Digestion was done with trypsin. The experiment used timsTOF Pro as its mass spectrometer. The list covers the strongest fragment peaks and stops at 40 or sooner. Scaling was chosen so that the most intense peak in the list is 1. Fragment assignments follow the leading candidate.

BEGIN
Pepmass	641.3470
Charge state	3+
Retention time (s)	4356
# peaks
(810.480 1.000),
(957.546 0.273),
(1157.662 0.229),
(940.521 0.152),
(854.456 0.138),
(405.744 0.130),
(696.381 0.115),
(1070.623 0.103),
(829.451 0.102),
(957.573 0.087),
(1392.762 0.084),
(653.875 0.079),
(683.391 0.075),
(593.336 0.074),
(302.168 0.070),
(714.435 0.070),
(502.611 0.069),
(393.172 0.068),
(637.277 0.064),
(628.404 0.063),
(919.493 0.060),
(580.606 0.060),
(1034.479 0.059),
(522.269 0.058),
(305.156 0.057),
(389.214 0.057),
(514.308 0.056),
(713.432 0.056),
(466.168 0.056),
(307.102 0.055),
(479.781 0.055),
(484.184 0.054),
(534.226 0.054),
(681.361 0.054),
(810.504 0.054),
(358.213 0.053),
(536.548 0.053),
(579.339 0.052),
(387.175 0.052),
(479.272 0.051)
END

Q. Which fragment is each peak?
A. 713.432 (y6), 810.480 (y7), 405.744 (y7++), 957.546 (y8), 479.272 (y8++), 1070.623 (y9), 1157.662 (y10), 579.339 (y10++), 696.381 (y12++), 854.456 (y15++), 302.168 (b3), 940.521 (y8-NH3), 358.213 (internal IFP), 514.308 (internal FPLR), 593.336 (internal PLRPE)

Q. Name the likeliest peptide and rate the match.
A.
1) TISTQSFSIFPLRPEAK, probability 99%